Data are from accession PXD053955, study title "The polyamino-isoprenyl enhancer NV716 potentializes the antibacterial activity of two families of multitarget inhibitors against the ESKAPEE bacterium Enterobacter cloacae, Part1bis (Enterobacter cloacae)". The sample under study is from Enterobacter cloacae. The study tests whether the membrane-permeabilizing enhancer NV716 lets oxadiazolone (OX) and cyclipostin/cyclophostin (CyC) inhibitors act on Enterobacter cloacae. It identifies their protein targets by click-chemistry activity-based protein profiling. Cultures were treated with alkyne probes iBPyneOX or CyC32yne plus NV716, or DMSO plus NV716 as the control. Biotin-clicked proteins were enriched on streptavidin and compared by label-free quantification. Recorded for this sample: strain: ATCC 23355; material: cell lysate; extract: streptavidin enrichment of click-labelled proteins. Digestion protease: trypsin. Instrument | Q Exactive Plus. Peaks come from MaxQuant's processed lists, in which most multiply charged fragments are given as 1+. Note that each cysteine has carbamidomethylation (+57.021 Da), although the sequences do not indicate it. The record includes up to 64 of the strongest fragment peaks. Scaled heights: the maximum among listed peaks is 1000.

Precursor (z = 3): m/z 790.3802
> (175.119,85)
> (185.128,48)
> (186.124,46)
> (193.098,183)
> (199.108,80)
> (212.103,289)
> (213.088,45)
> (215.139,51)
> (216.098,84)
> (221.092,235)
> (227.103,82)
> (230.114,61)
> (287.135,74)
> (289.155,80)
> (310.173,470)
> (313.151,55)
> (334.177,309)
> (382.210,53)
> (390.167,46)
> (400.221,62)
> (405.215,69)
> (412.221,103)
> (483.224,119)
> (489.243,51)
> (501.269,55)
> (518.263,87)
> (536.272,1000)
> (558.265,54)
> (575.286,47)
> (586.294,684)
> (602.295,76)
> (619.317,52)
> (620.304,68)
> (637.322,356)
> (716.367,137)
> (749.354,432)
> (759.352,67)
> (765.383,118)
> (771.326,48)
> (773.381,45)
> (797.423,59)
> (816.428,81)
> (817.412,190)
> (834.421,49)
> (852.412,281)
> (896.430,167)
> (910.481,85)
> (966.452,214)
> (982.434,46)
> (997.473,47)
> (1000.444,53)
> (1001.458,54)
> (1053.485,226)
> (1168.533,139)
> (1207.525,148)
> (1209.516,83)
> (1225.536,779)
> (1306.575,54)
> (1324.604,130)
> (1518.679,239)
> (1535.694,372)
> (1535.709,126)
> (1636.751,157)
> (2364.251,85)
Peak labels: int IA (185.13); a2 (193.10); int TP (199.11); int PN (212.10); int TL (215.14); int NT (216.10); b2 (221.09); int PE (227.10); int QT (230.11); int ANT (287.14); y2 (310.17); int TPN (313.15); b3 (334.18); int PEY (390.17); int IANT (400.22); b4 (405.22); int TPNV (412.22); int PNVGD (483.22); y4-H2O (518.26); y4 (536.27); b6-H2O (602.30); y5-H2O (619.32); b6 (620.30); y5 (637.32); b7-NH3 (716.37); y14-H2O 2+ (759.35); y6 (765.38); b8-H2O (816.43); b8-NH3 (817.41); y7 (852.41); y8 (966.45); y9 (1053.49); y11-H2O (1207.53); y11 (1225.54); y12-H2O (1306.58); y12 (1324.60); y14-NH3 (1518.68); y14 (1535.69); y15 (1636.75)
Proposed peptide: GYIANTLTPNVGDSNSQTPEYK
Assignment confidence: possible, 60%
Also possible: GYLANTLTPNVGDSNSQTPEYK (possible, 40%)
The I/L forms fit the peaks equally well.
Neutral mass: 2368.119 Da